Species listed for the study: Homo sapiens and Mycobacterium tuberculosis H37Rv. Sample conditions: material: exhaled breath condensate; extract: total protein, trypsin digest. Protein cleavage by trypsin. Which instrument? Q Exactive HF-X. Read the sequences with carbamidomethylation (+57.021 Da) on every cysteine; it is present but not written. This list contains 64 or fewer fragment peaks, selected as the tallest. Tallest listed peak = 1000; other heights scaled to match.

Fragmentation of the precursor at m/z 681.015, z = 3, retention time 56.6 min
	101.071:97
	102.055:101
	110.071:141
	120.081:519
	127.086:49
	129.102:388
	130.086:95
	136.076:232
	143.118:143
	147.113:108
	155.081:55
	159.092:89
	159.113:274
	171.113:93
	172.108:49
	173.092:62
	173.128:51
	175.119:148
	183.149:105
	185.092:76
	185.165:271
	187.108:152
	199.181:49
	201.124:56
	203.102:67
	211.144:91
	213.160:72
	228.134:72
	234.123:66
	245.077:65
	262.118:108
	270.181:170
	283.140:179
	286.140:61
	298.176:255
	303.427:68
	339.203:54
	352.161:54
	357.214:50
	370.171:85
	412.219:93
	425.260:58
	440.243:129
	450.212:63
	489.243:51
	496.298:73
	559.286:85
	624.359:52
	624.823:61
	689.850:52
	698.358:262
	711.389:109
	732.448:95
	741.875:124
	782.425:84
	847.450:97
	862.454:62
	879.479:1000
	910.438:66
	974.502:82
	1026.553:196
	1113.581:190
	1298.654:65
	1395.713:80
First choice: [Formyl]-VGLNFSPGQSFPASQAHLR - 85% or another sequence or form - 15%
Mods: formylation on the N-terminus
Calculated mass: 2040.0177 Da
Bond coverage: 15 of 18
Protein: Alpha-2-macroglobulin (A2M, Q7SIH1)
Residues: 568-586
Taxon: Bos taurus
Order taken from the database: V1-G2, G8-Q9, H17-L18
Assignments: 101.071 = imm. Q | 110.071 = imm. H | 120.081 = imm. F | 127.086 = int PG-CO | 143.118 = int GL-CO | 155.081 = int PG | 171.113 = int GL | 175.119 = y(1) | 185.092 = b(2) | 228.134 = int LN | 234.123 = int NF-CO | 262.118 = int NF | 270.181 = a(3) | 283.140 = int PGQ | 298.176 = b(3) | 370.171 = int SPGQ | 412.219 = b(4) | 425.260 = y(3) | 440.243 = y(8)++ | 496.298 = y(4) | 559.286 = b(5) | 624.359 = y(5) | 689.850 = y(13)-NH3++ | 698.358 = y(13)++ | 711.389 = y(6) | 741.875 = y(14)++ | 782.425 = y(7) | 862.454 = y(8)-NH3 | 879.479 = y(8) | 910.438 = b(9)-H2O | 1026.553 = y(9) | 1113.581 = y(10) | 1298.654 = y(12) | 1395.713 = y(13)